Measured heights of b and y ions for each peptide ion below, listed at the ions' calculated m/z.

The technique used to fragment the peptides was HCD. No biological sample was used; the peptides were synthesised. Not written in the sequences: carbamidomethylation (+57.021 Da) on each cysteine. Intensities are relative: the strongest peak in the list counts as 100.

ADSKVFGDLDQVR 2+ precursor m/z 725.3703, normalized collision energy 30
[175.119,4%] [y1]
[187.071,3%] [b2]
[274.103,2%] [b3]
[274.187,2%] [y2]
[402.198,7%] [b4]
[402.246,12%] [y3]
[501.267,31%] [b5]
[517.273,3%] [y4]
[588.822,8%] [y10 2+]
[630.357,17%] [y5]
[632.338,31%] [y11 2+]
[648.335,8%] [b6]
[689.852,3%] [y12 2+]
[705.357,2%] [b7]
[745.384,7%] [y6]
[802.405,39%] [y7]
[820.384,2%] [b8]
[933.468,1%] [b9]
[949.474,100%] [y8]
[1048.542,52%] [y9]
[1176.637,2%] [y10]
[1275.622,1%] [b12]

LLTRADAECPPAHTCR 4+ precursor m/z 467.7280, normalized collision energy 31
[175.119,6%] [y1]
[227.175,8%] [b2]
[242.666,1%] [b4 2+]
[280.138,1%] [y7 3+]
[287.132,8%] [y4 2+]
[322.650,6%] [y5 2+]
[333.481,1%] [y8 3+]
[335.150,4%] [y2]
[371.177,23%] [y6 2+]
[419.703,100%] [y7 2+]
[436.197,14%] [y3]
[499.718,13%] [y8 2+]
[514.230,2%] [y13 3+]
[547.912,91%] [y14 3+]
[573.256,25%] [y4]
[585.607,63%] [y15 3+]
[599.758,1%] [y10 2+]
[644.293,48%] [y5]
[657.272,1%] [y11 2+]
[670.388,5%] [b6]
[692.790,2%] [y12 2+]
[741.346,59%] [y6]
[821.365,3%] [y14 2+]
[838.399,31%] [y7]
[870.468,6%] [b8]
[998.430,2%] [y8]

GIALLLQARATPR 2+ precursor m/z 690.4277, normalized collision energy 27
[175.119,71%] [y1]
[242.150,92%] [b3]
[272.172,100%] [y2]
[355.234,93%] [b4]
[373.219,29%] [y3]
[444.257,44%] [y4]
[468.318,57%] [b5]
[581.402,36%] [b6]
[605.375,23%] [y11 2+]
[799.453,20%] [y7]
[912.537,23%] [y8]
[936.599,25%] [b9]
[1108.684,82%] [b11]

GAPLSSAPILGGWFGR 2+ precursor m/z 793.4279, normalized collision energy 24
[175.119,1%] [y1]
[226.119,13%] [b3]
[232.140,3%] [y2]
[339.203,8%] [b4]
[379.209,3%] [y3]
[426.235,10%] [b5]
[501.780,2%] [y9 2+]
[513.267,5%] [b6]
[537.298,1%] [y10 2+]
[565.288,2%] [y4]
[584.304,23%] [b7]
[622.310,5%] [y5]
[624.330,1%] [y12 2+]
[679.331,16%] [y6]
[680.872,1%] [y13 2+]
[681.357,1%] [b8]
[729.399,96%] [y14 2+]
[764.917,1%] [y15 2+]
[792.415,8%] [y7]
[794.441,2%] [b9]
[905.499,2%] [y8]
[907.525,4%] [b10]
[964.546,1%] [b11]
[1002.552,100%] [y9]
[1021.568,1%] [b12]
[1073.589,17%] [y10]
[1160.621,20%] [y11]
[1207.647,1%] [b13]
[1247.653,24%] [y12]
[1354.715,1%] [b14]
[1360.737,3%] [y13]
[1411.737,1%] [b15]
[1457.790,1%] [y14]

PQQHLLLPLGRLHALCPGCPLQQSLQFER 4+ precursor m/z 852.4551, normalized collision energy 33
[175.119,49%] [y1]
[226.119,43%] [b2]
[304.162,13%] [y2]
[354.177,31%] [b3]
[359.206,17%] [b6 2+]
[451.230,44%] [y3]
[491.236,23%] [b4]
[563.342,17%] [b15 3+]
[579.289,43%] [y4]
[604.320,45%] [b5]
[616.686,42%] [b16 3+]
[623.333,50%] [y10 2+]
[668.044,15%] [b18 3+]
[692.373,36%] [y5]
[717.404,34%] [b6]
[721.387,17%] [b19 3+]
[752.449,22%] [b13 2+]
[779.405,100%] [y6]
[780.385,39%] [y13 2+]
[787.968,48%] [b14 2+]
[830.488,56%] [b7]
[834.119,11%] [b22 3+]
[844.510,62%] [b15 2+]
[907.463,100%] [y7]
[924.525,98%] [b16 2+]
[1001.562,31%] [b18 2+]
[1035.522,79%] [y8]
[1081.577,44%] [b19 2+]
[1148.606,25%] [y9]
[1245.659,89%] [y10]

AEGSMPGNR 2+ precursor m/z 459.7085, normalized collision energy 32
[175.119,28%] [y1]
[201.087,33%] [b2]
[222.122,10%] [y4 2+]
[443.236,91%] [y4]
[574.277,15%] [y5]
[718.330,100%] [y7]

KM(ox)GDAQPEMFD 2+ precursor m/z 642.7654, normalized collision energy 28
[134.045,3%] [y1]
[276.138,2%] [b2]
[281.113,91%] [y2]
[324.145,4%] [b6 2+]
[372.671,8%] [b7 2+]
[412.154,19%] [y3]
[437.192,42%] [b8 2+]
[448.186,5%] [b4]
[502.712,22%] [b9 2+]
[519.223,5%] [b5]
[541.196,2%] [y4]
[576.247,9%] [b10 2+]
[638.249,57%] [y5]
[647.282,100%] [b6]
[744.334,2%] [b7]
[766.308,1%] [y6]
[873.377,63%] [b8]
[1004.418,74%] [b9]

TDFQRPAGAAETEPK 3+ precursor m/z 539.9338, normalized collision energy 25
[147.113,1%] [y1]
[217.082,19%] [b2]
[244.166,9%] [y2]
[324.659,2%] [b5 2+]
[337.671,1%] [y6 2+]
[364.150,1%] [b3]
[373.185,1%] [b6 2+]
[373.190,1%] [y7 2+]
[408.704,2%] [b7 2+]
[437.214,1%] [b8 2+]
[437.219,1%] [y9 2+]
[472.733,3%] [b9 2+]
[474.256,3%] [y4]
[485.746,3%] [y10 2+]
[492.209,1%] [b4]
[508.251,1%] [b10 2+]
[563.796,13%] [y11 2+]
[572.773,1%] [b11 2+]
[603.298,4%] [y5]
[623.297,1%] [b12 2+]
[627.826,25%] [y12 2+]
[648.310,2%] [b5]
[674.336,5%] [y6]
[687.818,1%] [b13 2+]
[701.360,100%] [y13 2+]
[745.363,1%] [b6]
[745.373,1%] [y7]
[758.873,26%] [y14 2+]
[802.394,4%] [y8]
[816.400,1%] [b7]
[873.421,3%] [b8]
[873.431,3%] [y9]
[944.458,1%] [b9]
[970.484,2%] [y10]
[1015.496,1%] [b10]